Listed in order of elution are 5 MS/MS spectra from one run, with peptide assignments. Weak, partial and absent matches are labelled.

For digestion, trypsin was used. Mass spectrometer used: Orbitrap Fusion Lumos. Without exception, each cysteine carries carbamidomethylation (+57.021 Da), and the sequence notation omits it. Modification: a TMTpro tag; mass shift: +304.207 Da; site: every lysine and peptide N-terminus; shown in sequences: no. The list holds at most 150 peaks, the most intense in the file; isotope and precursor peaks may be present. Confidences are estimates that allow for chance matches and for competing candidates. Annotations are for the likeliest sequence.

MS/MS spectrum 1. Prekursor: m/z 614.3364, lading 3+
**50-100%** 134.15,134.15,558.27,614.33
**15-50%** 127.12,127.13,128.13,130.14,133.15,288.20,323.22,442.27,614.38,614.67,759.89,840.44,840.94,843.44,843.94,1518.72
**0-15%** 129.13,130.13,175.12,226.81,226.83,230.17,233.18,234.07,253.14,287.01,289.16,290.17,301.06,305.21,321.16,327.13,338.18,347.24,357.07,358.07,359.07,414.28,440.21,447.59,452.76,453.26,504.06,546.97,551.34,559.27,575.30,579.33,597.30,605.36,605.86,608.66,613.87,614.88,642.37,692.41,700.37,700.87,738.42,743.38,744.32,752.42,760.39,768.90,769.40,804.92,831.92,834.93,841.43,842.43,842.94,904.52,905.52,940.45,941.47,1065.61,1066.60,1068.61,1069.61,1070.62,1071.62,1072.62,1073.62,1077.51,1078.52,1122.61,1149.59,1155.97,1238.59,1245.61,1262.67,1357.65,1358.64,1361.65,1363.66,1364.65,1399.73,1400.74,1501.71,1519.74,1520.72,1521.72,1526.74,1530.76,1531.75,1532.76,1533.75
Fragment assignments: none made
Leading candidate: no confident match
Neutral mass: 1839.987 Da

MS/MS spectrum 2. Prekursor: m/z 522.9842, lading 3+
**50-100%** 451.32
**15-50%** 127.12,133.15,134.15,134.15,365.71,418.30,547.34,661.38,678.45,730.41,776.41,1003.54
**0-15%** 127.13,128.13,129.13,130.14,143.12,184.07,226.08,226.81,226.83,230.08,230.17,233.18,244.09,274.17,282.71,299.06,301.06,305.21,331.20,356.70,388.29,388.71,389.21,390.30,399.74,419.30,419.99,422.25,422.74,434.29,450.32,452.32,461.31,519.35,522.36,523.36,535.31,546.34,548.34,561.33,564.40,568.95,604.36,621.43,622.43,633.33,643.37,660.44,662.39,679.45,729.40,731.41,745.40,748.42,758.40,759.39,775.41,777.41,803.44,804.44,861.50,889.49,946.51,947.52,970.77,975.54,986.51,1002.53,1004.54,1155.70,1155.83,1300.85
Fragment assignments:
mz,ion
451.32,y1+
564.40,y2+
282.71,y2++
621.43,y3+
678.45,y4+
418.30,b1+
547.34,b2+
661.38,b3+
776.41,b4+
889.49,b5+
946.51,b6+
1003.54,b7+
434.29,y1-NH3+
660.44,y4-H2O+
643.37,b3-H2O+
758.40,b4-H2O+
759.39,b4-NH3+
986.51,b7-NH3+
390.30,a1+
519.35,a2+
748.42,a4+
861.50,a5+
975.54,a7+
226.08,int. EN-H2O
230.08,int. NS(fo)
244.09,int. EN
305.21,intact tag
127.12,tag reporter
127.13,tag reporter
128.13,tag reporter
129.13,tag reporter
130.14,tag reporter
133.15,tag reporter
134.15,tag reporter
134.15,tag reporter
419.30,b1+ iso1
452.32,y1+ iso1
548.34,b2+ iso1
622.43,y3+ iso1
662.39,b3+ iso1
679.45,y4+ iso1
777.41,b4+ iso1
947.52,b6+ iso1
1004.54,b7+ iso1
Leading candidate: LENS(fo)LGGIK
Probability correct: 90%
Mass error: +2.1 ppm
Intensity explained: 74%
Backbone bonds with an ion: 8 of 8
Neutral mass: 1565.931 Da

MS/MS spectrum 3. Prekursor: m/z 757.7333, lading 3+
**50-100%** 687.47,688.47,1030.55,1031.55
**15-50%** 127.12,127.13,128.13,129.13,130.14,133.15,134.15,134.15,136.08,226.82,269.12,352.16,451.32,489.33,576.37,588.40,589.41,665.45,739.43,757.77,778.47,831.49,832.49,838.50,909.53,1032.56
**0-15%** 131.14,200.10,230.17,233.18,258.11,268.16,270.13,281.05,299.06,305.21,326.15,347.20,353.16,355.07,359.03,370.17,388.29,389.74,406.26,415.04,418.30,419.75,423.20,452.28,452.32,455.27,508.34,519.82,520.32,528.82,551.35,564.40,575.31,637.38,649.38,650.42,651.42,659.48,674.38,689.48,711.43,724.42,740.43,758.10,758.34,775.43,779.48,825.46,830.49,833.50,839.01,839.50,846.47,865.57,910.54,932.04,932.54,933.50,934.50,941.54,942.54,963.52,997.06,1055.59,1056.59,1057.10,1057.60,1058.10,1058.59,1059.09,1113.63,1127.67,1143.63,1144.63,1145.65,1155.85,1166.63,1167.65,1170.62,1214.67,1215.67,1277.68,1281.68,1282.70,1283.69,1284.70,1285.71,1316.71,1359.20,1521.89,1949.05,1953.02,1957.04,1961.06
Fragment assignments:
mz,ion
451.32,y1+
508.34,y2+
637.38,y3+
724.42,y4+
825.46,y5+
452.28,b1+
551.35,b2+
650.42,b3+
778.47,b4+
941.54,b5+
1113.63,b7+
136.08,Y immonium
305.21,intact tag
127.12,tag reporter
127.13,tag reporter
128.13,tag reporter
129.13,tag reporter
130.14,tag reporter
131.14,tag reporter
133.15,tag reporter
134.15,tag reporter
134.15,tag reporter
452.32,y1+ iso1
651.42,b3+ iso1
779.48,b4+ iso1
942.54,b5+ iso1
Leading candidate: FVVQYATDSMTSQ(deam)GK
Probability correct: 90%
Mass error: +1.4 ppm
Intensity explained: 25%
Backbone bonds with an ion: 11 of 14
Neutral mass: 2270.178 Da

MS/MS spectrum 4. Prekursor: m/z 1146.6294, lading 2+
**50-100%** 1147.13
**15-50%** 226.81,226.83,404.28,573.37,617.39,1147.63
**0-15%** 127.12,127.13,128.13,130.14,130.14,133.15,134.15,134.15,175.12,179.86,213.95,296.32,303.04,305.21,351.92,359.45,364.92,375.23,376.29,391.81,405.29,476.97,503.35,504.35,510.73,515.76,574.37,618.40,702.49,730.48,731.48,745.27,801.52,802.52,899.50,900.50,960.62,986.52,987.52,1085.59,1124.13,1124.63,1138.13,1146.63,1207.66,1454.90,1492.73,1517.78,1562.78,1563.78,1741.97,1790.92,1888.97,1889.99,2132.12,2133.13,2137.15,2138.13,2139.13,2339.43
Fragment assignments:
mz,ion
175.12,y1+
375.23,y3+
573.37,y5+
899.50,y8+
986.52,y9+
1085.59,y10+
1562.78,y14+
1888.97,y17+
404.28,b1+
503.35,b2+
617.39,b3+
730.48,b4+
801.52,b5+
1207.66,b8+
376.29,a1+
1138.13,parent-NH3++
1146.63,parent++
305.21,intact tag
127.12,tag reporter
127.13,tag reporter
128.13,tag reporter
130.14,tag reporter
130.14,tag reporter
133.15,tag reporter
134.15,tag reporter
134.15,tag reporter
405.29,b1+ iso1
504.35,b2+ iso1
574.37,y5+ iso1
618.40,b3+ iso1
731.48,b4+ iso1
802.52,b5+ iso1
900.50,y8+ iso1
987.52,y9+ iso1
1563.78,y14+ iso1
1889.99,y17+ iso1
Leading candidate: VVNIAS(fo)YQVSPNDVVSIR
Probability correct: 85%
Could also be: something else [15%]
Mass error: -0.2 ppm
Intensity explained: 48%
Backbone bonds with an ion: 11 of 17
Neutral mass: 2291.244 Da

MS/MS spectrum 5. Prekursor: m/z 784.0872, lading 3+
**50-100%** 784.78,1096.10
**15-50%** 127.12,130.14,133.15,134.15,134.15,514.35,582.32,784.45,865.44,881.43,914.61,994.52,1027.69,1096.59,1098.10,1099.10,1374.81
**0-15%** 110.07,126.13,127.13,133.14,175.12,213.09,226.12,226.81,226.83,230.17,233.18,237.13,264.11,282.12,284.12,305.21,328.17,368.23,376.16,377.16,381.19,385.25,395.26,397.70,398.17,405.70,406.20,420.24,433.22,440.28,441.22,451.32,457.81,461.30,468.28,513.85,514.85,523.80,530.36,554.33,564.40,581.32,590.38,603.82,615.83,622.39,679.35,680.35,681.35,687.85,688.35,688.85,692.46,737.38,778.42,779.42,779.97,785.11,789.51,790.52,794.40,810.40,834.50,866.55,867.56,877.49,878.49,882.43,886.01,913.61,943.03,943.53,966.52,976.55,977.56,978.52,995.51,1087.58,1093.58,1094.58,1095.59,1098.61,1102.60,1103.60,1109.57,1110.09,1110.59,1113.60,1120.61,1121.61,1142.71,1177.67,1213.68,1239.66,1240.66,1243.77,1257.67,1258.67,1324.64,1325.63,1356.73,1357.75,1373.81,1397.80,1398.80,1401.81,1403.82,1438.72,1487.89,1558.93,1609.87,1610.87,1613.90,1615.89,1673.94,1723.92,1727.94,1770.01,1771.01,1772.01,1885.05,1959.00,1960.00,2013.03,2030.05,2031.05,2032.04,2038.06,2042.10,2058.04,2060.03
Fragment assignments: none made
Leading candidate: no reliable match
Neutral mass: 2349.240 Da